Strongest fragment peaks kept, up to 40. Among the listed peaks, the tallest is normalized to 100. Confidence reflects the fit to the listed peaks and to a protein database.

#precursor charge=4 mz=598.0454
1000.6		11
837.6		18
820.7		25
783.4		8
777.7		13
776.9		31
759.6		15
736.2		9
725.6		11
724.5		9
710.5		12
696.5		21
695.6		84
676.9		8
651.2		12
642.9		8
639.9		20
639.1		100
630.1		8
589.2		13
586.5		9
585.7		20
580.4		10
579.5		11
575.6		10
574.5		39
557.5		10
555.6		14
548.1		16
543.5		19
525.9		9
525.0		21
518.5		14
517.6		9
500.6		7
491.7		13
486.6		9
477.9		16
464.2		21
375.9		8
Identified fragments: b6++ = 375.9 | y11+++ = 464.2 | y4-H2O+ = 500.6 | y4+ or y12+++ = 518.5 | y8++ = 525.0 | b9++ = 557.5 | y9++ = 574.5 | y10++ = 639.1 | y11++ = 695.6 | y18+++ = 759.6 | y12++ = 776.9 | y13++ = 820.7 | b7+ = 837.6 | b8+ = 1000.6
Ranked matches:
#1 LFRFAN[+0.9840]SYLEVMNERENQK [leaning]
#2 LFR[+0.9840]FANSYLEVMNERENQK [doubtful]
Protein match: Uncharacterized protein YjlC (yjlC, O34633) | Neutral mass: 2388.152 Da

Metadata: The origin of the sample is Bacillus subtilis subsp. subtilis str. 168. Sample details: strain: 168 trp+; material: cells (intracellular proteins); extract: Lys-C digest; method: LTQ Orbitrap Elite, CID. Acquired with CID fragmentation. Fragments were measured at unit resolution, so match them within 0.5 m/z.